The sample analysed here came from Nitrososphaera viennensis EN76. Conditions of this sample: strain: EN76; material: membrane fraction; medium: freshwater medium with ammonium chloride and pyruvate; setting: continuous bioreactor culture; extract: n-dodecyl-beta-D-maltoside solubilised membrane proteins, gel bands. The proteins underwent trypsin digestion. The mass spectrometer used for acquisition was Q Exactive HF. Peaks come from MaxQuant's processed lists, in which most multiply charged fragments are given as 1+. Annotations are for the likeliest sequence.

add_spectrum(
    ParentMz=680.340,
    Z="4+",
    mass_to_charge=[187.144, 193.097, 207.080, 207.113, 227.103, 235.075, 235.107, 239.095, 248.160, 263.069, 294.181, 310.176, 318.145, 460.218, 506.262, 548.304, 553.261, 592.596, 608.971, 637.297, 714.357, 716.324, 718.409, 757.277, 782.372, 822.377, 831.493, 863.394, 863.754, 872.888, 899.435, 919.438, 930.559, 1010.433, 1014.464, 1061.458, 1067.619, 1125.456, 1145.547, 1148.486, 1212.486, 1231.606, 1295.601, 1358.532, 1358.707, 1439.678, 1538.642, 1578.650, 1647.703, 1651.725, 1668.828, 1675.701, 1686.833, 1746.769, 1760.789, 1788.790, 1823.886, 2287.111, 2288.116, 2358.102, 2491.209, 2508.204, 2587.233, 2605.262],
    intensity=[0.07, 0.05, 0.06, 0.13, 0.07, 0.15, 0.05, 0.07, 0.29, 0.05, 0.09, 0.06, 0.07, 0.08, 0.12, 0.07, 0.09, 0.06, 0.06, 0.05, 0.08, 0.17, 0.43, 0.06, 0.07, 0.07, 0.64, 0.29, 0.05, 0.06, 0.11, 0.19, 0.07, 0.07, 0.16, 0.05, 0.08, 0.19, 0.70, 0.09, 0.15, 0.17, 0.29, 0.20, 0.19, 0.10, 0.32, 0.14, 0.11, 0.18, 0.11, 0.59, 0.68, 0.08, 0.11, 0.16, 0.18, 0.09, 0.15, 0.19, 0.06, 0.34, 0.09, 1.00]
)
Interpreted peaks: 248.16 (y2) | 318.15 (PGY internal) | 548.30 (y5) | 718.41 (y7) | 757.28 (PYDEDH internal) | 782.37 (b7) | 831.49 (y8) | 930.56 (y9) | 1067.62 (y10) | 1651.73 (b14) | 1668.83 (y15-H2O) | 1686.83 (y15) | 1760.79 (a15) | 1788.79 (b15) | 1823.89 (y16) | 2288.12 (y20) | 2508.20 (y22) | 2587.23 (y23-H2O) | 2605.26 (y23)
Likeliest peptide: LPGYSTYLHPYDEDHVIGIGKDTK
P(correct): 0.99
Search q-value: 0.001 | Protein: Beta propeller domain containing protein (NVIE_002220, A0A060HML7) | Location: 566-589 | Protein's organism: Nitrososphaera viennensis | Neutral mass: 2717.331 Da | Order not shown by the fragments: G3-Y4, S5-Y7, P10-D14, G18-I19, G20-D22, T23-K24